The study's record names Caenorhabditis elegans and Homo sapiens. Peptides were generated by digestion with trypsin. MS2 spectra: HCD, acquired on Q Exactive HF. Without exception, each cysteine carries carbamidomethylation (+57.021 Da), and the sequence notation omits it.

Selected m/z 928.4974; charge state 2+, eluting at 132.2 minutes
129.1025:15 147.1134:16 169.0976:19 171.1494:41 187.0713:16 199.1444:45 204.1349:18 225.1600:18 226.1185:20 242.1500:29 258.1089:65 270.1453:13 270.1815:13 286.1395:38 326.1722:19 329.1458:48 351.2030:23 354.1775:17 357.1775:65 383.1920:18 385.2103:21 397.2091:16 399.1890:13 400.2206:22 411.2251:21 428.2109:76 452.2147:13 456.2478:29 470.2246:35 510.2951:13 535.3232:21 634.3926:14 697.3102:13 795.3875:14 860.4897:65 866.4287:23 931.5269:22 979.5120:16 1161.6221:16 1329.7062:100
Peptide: VVADAAPATEAPEVALFGK (firm)
Modifications: none
Molecular formula: C84H134N20O27
Precursor mass error: +4.0 ppm
Cleavages seen: 13 of 18
Species: Caenorhabditis elegans
Stretches of unproven order: P7-A8, T9-E10, P12-E13, A15-L16
Peak assignments: y(1) 147.1134 | y(2) 204.1349 | y(3) 351.2030 | y(5) 535.3232 | y(6) 634.3926 | y(8) 860.4897 | y(9) 931.5269 | y(11) 1161.6221 | y(13) 1329.7062 | b(2) 199.1444 | b(3) 270.1815 | b(4) 385.2103 | b(5) 456.2478 | y(1)-18 129.1025 | a(2) 171.1494 | internal-ADA 258.1089 | internal-PAT 270.1453 | internal-VAD 286.1395 | internal-PEV 326.1722 | internal-ADAA 329.1458 | internal-VADA 357.1775 | internal-APEV 397.2091 | internal-PATE 399.1890 | internal-PATEA 470.2246 | internal-PEVAL 510.2951